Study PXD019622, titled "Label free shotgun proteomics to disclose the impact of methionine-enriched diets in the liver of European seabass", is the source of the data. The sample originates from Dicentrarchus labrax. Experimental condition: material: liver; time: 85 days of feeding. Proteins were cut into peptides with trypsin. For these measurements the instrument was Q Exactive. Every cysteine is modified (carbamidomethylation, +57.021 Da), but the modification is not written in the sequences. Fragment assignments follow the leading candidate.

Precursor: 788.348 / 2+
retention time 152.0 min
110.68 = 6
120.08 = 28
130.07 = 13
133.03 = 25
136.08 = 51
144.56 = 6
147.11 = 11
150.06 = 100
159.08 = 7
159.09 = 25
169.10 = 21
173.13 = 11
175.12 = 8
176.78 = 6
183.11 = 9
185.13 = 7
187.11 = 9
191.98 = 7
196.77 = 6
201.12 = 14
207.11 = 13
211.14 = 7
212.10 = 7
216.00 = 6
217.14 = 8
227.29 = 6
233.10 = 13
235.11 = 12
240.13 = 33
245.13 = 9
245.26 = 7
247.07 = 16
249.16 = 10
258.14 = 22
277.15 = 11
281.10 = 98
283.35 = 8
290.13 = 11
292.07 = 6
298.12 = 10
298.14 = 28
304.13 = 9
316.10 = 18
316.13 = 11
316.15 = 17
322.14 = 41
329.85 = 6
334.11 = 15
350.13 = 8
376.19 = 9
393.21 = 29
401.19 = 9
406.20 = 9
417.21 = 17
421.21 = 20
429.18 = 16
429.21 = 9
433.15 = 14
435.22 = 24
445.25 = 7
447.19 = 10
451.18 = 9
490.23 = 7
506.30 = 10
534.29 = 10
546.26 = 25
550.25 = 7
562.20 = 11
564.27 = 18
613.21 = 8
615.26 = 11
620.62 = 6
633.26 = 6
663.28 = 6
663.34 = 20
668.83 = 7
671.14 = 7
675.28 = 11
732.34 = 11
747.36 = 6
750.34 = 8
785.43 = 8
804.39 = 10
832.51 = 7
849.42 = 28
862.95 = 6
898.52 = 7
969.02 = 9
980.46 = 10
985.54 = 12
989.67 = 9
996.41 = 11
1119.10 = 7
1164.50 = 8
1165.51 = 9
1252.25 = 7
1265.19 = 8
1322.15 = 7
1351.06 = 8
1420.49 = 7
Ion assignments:
  150.06 y1
  281.10 y2
  187.11 b2
  258.14 b3
  421.21 b4
  534.29 b5
  663.34 b6
  849.42 b7
  980.46 b8
  169.10 b2-H2O
  240.13 b3-H2O
  1164.50 b10-H2O
  393.21 a4
  506.30 a5
  298.14 internal DSI-H2O
  304.13 internal SAY-H2O
  316.10 internal MDS-H2O
  316.15 internal DSI
  322.14 internal SAY
  334.11 internal MDS
  406.20 internal YIE
  429.21 internal IEW
  433.15 internal WMD
  435.22 internal SAYI
  447.19 internal MDSI
  562.20 internal EWMD
  136.08 imm(Y)
  159.09 imm(W)
  1165.51 b10-H2O 13C
Interpretation: VSAYIEWMDSIMM, 99%
PTMs: none; Chemical formula: C70H106N14O21S3; Calculated monoisotopic mass: 1574.6819 Da; Matched intensity: 51%; Cleavages seen: 9 of 12; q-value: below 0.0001; Protein's organism: Dicentrarchus labrax; Precursor neutral mass: 1574.681 Da; Residues the ladder does not order: V1-S2, D9-I11